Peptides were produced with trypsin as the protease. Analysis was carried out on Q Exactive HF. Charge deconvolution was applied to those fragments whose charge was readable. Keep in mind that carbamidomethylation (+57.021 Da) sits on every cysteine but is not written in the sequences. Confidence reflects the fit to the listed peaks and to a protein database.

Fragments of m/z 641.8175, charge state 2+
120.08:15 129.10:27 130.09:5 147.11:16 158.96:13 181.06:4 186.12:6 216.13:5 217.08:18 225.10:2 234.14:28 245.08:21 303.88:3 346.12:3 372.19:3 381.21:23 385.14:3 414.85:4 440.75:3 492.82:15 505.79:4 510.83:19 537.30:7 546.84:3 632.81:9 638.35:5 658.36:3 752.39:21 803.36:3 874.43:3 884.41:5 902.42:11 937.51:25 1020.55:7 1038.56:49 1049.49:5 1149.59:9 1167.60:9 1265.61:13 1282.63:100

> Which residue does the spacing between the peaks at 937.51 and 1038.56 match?
Gap of 101.05 observed, consistent with residue mass 101.05 for threonine (T).

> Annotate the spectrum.
p 1282.63; y10 1038.56; y2 234.14; y1-H2O 129.10; y9 937.51; y3 381.21; b2 245.08; y7 752.39; a2 217.08; y1 147.11; imm(F) 120.08; b9 902.42; y11-H2O 1149.59; y11 1167.60; p-H2O++ 632.81; y5 537.30; y10-H2O 1020.55; internal GK 186.12; b10 1049.49; y6 638.35; b9-H2O 884.41; y1-NH3 130.09; y2-H2O 216.13; b4-H2O 385.14; y8++ 440.75; b3 346.12; internal NTGV 372.19; b8 803.36

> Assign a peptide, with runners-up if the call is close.
1. DETGKNTGVFSK (0.99)

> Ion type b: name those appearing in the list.
b2, b3, b8, b9 and b10.

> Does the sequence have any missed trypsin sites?
The sequence shows 1: after K5.